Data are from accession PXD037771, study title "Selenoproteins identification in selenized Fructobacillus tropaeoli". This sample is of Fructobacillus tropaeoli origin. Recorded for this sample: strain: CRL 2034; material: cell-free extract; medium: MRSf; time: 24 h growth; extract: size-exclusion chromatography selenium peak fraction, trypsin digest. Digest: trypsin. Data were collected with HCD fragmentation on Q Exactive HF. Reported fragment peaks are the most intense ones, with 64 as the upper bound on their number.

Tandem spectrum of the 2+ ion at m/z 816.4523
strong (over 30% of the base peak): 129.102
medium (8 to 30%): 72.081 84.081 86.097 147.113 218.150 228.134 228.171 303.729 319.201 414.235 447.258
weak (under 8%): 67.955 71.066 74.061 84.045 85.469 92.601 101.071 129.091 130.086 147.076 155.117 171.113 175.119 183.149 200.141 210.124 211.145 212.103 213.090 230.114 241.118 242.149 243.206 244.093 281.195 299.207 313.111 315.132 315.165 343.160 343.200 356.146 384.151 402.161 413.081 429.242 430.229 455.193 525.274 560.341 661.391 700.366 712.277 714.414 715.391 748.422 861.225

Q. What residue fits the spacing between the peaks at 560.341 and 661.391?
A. They sit 101.050 apart, and that matches threonine (T) (residue mass 101.048).

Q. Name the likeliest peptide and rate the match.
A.
1. VKADQSAALSTIQTAK | very high, 99%

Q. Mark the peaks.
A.
147.113: y1
218.150: y2
319.201: y3
447.258: y4
560.341: y5
661.391: y6
748.422: y7
228.171: b2
299.207: b3
414.235: b4
700.366: b7
129.102: y1-H2O
130.086: y1-NH3
200.141: y2-H2O
429.242: y4-H2O
430.229: y4-NH3
211.145: b2-NH3
281.195: b3-H2O
525.274: b5-NH3
212.103: int SAA-H2O
230.114: int SAA
315.132: int ADQ
315.165: int KAD
343.200: int TIQ
402.161: int ADQS
72.081: immonium V
74.061: immonium T
84.045: immonium Q-NH3
84.081: immonium K-NH3
86.097: immonium L/I
101.071: immonium Q

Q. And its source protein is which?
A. Exopolysaccharide export protein/domain GumC/Wzc1 (GumC) (R53137_KAKDMLNK_00104, A0ABN9YNG7), residues 638 to 653.

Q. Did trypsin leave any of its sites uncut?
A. Count: 1. Location: after K2.

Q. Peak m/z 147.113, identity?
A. The m/z 147.113 peak is y1, meaning the last residue (K), charge 1+.